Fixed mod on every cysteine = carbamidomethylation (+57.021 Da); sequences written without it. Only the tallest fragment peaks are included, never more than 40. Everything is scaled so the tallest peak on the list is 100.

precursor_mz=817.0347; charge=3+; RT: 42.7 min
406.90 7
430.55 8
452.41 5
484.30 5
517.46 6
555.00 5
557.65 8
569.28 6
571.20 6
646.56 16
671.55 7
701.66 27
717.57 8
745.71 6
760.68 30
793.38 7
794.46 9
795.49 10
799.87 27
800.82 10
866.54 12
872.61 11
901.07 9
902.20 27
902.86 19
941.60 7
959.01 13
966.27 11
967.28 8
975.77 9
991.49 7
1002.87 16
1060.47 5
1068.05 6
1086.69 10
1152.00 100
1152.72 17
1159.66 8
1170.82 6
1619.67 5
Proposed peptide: NYTGDIM[+15.9949]NFEM[+15.9949]AAELAEAEGIK (confidence 0.90)
Chemical formula: C104H161N25O39S2
Matched intensity: 43%
Neutral mass: 2448.082 Da
Interpreted peaks: 517.46 -> y5; 646.56 -> y6; 717.57 -> y7; 1619.67 -> b14; 902.86 -> b16^2; 1002.87 -> b18^2; 1152.00 -> b21^2; 793.38 -> b7-H2O; 794.46 -> b7-NH3; 701.66 -> b12-H2O^2; 1086.69 -> y20^2 or b20-H2O^2

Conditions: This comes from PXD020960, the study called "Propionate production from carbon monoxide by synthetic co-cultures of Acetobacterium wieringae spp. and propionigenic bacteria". Species in the dataset: Acetobacterium wieringae and Anaerotignum neopropionicum DSM 3847. Conditions of this sample: strain: Acetobacterium wieringae strain JM + Anaerotignum neopropionicum DSM 3847; material: cell pellet; treatment: carbon monoxide with 20 mM acetate; medium: basal medium with 1 mM formate, 0.1 g/L yeast extract, 20 mM acetate, CO/N2/CO2 (50:30:20) headspace; time: day 4; extract: SDS lysate, in-gel trypsin digest; fraction: gel slice 2. Digestion enzyme: trypsin. Setup: LTQ Orbitrap, CID. Fragment tolerance: 0.5 m/z.